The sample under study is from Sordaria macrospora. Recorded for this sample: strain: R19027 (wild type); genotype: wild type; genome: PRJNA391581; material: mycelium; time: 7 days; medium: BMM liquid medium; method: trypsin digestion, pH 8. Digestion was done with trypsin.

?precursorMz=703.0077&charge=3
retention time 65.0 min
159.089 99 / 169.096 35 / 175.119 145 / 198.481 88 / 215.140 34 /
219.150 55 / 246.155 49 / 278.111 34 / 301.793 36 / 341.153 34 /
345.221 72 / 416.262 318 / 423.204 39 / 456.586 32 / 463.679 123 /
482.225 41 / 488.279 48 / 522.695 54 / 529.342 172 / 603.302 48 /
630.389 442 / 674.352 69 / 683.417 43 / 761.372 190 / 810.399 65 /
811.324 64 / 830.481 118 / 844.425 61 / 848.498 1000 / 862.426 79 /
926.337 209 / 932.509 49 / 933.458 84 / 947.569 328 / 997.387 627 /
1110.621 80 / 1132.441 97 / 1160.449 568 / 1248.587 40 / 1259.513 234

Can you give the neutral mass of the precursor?
2106.001 Da; that is (m/z − 1.00728) times 3.

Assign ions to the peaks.
y1	175.119
y2	246.155
y3	345.221
y4	416.262
y5	529.342
y6	630.389
y8	848.498
y9	947.569
y10	1110.621
b7	811.324
b8	926.337
b8^2+	463.679
b9	997.387
b10	1160.449
b11	1259.513
y7-H2O	683.417
y8-H2O	830.481
int TI	215.140

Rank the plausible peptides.
VDHEDSQDAYVFATIAVAR
Probability correct: 0.99

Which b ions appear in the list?
b7, b8, b9, b10 and b11.